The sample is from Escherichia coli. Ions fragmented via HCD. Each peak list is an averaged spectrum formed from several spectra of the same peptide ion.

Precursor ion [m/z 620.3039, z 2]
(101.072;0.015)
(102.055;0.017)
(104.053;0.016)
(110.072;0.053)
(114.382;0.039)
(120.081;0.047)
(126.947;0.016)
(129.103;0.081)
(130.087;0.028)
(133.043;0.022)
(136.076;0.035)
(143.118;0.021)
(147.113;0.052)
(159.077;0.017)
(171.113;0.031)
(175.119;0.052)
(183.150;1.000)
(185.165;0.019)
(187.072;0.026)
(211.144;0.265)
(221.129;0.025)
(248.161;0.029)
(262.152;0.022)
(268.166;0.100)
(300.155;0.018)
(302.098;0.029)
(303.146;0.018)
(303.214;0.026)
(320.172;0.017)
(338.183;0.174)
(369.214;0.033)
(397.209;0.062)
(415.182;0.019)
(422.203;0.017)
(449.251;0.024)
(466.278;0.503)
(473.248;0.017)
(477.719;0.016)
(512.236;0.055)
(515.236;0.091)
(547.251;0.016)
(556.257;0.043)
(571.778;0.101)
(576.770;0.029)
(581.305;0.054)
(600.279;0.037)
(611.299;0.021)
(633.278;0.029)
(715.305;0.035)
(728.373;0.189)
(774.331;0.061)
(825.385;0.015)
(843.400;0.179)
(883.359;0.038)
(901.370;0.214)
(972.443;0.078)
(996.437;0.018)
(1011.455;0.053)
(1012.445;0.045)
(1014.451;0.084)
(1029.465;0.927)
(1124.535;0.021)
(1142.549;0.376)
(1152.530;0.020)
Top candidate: PLGEDFDYRK
Certainty: 0.99
Also possible: none
Monoisotopic mass: 1238.5932 Da
Share of listed intensity explained: 82%
Protein: Catalase-peroxidase (katG, P13029)
Location: 55-64
Organism: Escherichia coli
Residues whose order the peaks leave open: none
Fragment annotation: 147.113 [y1] | 303.214 [y2] | 466.278 [y3] | 581.305 [y4] | 728.373 [y5] | 843.400 [y6] | 422.203 [y6(2+)] | 972.443 [y7] | 1029.465 [y8] | 515.236 [y8(2+)] | 1142.549 [y9] | 571.778 [y9(2+)] | 211.144 [b2] | 268.166 [b3] | 397.209 [b4] | 512.236 [b5] | 774.331 [b7] | 547.251 [b9(2+)] | 129.103 [y1-H2O] | 130.087 [y1-NH3] | 449.251 [y3-NH3] | 825.385 [y6-H2O] | 477.719 [y7-H2O(2+)] | 1011.455 [y8-H2O] | 1012.445 [y8-NH3] | 1124.535 [y9-H2O] | 183.150 [a2] | 369.214 [a4] | 611.299 [prec-H2O(2+)] | 143.118 [internal-LG-CO] | 159.077 [internal-GE-CO] | 171.113 [internal-LG] | 187.072 [internal-GE] | 300.155 [internal-LGE] | 302.098 [internal-GED] | 320.172 [internal-YR] | 415.182 [internal-LGED] | 102.055 [E immonium] | 120.081 [F immonium] | 136.076 [Y immonium]